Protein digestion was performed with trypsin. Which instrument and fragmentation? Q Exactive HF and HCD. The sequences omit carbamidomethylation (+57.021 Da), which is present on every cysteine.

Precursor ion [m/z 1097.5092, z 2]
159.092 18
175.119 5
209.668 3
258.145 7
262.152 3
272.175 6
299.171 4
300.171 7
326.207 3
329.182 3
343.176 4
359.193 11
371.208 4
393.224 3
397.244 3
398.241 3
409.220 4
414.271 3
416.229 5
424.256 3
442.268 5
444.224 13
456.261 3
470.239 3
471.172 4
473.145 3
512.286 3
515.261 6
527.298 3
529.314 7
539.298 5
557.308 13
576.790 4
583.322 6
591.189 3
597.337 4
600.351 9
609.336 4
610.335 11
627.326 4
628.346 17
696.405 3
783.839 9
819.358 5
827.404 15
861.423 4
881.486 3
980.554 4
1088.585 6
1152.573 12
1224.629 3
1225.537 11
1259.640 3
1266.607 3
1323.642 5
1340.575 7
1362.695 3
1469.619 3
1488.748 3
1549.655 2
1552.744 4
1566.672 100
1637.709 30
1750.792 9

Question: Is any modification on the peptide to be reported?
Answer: No modification to report.

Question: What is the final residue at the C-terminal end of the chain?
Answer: Arginine (R)

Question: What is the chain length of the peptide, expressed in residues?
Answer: 20 residues in total.

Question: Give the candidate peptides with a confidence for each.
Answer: TGVWLAPEDEPGDAEAYFAR
Conf.: 99%
Also possible: none found

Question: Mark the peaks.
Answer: {"W immonium": 159.092, "y1": 175.119, "b3": 258.145, "int. WL-CO": 272.175, "int. WL": 300.171, "int. GVW": 343.176, "int. WLA": 371.208, "y3": 393.224, "a4": 416.229, "b4": 444.224, "int. GVWL": 456.261, "int. PEDE": 471.172, "a5": 529.314, "b5-H2O": 539.298, "b5": 557.308, "a6": 600.351, "b6-H2O": 610.335, "y5": 627.326, "b6": 628.346, "y14(2+)": 783.839, "y15(2+)": 819.358, "y7": 827.404, "y12": 1340.575, "y13": 1469.619, "y14": 1566.672, "y15": 1637.709, "y16": 1750.792}

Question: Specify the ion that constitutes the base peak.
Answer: The peak at m/z 1566.672 comes from y14, that is, the last 14 residues (PEDEPGDAEAYFAR), charge 1+.

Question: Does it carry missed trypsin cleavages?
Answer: Zero.

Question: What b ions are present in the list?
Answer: b3, b4, b5 and b6.

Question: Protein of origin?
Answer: DUF934 domain-containing protein (H16_A2998, Q0K7E7), residues 71 to 90.